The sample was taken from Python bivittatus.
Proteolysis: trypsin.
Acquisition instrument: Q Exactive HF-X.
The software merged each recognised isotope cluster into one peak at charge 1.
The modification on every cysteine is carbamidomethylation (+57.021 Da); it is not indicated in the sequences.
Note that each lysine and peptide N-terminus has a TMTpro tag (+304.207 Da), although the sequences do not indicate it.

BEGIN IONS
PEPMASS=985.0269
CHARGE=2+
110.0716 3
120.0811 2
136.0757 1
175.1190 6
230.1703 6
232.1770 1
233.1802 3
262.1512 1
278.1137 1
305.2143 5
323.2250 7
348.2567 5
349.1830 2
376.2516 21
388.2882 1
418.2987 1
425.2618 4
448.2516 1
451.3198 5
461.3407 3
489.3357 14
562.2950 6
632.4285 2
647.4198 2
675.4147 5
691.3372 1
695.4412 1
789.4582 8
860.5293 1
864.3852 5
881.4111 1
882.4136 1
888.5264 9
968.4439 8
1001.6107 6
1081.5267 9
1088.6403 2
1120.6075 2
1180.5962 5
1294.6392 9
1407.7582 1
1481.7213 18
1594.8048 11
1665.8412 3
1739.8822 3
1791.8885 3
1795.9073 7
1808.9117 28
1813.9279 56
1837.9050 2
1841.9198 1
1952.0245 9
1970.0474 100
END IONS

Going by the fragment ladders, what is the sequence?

The precursor, m/z 985.0269 with charge state 2+, has neutral mass 1968.039 Da.

The y series is read from the C-terminus and starts from water plus a proton (19.018):
y1 175.1190: +156.1012 = R
y2 262.1512: +87.0322 = S
y3 349.1830: +87.0318 = S
y4 448.2516: +99.0686 = V
y5 562.2950: +114.0434 = N
y6 691.3372: +129.0422 = E
y7 881.4111: +190.0739 = W(+3.99)
y8 968.4439: +87.0328 = S
y9 1081.5267: +113.0828 = L/I
y10 1180.5962: +99.0695 = V
y11 1294.6392: +114.0430 = N
From: last y ion; to: whole peptide (MH+); difference: 674.41 = an unread stretch

The b ladder begins at 1.007 (a proton) and is read from the N-terminus:
b1 376.2516: +375.2443 = A with the terminal +304.21
b2 489.3357: +113.0841 = L/I
b3 675.4147: +186.0790 = W
b4 789.4582: +114.0435 = N
b5 888.5264: +99.0682 = V
b6 1001.6107: +113.0843 = L/I
b7 1088.6403: +87.0296 = S
b? 1407.7582: +319.1179 = an unread stretch

We match the spectrum to AIWNVISW[Trp->Kynurenin]ENVSSR, calculated mass 1968.039 Da. The ladders do not distinguish L from I.

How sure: good
Peak labels: y1 = 175.1190, y2 = 262.1512, whole tag = 305.2143, a1 = 348.2567, y3 = 349.1830, b1 = 376.2516, y4 = 448.2516, a2 = 461.3407, b2 = 489.3357, y5 = 562.2950, a3 = 647.4198, b3 = 675.4147, y6 = 691.3372, b4 = 789.4582, a5 = 860.5293, y7-NH3 = 864.3852, y7 = 881.4111, y7+i = 882.4136, b5 = 888.5264, y8 = 968.4439, b6 = 1001.6107, y9 = 1081.5267, b7 = 1088.6403, y10 = 1180.5962, y11 = 1294.6392, b9 = 1407.7582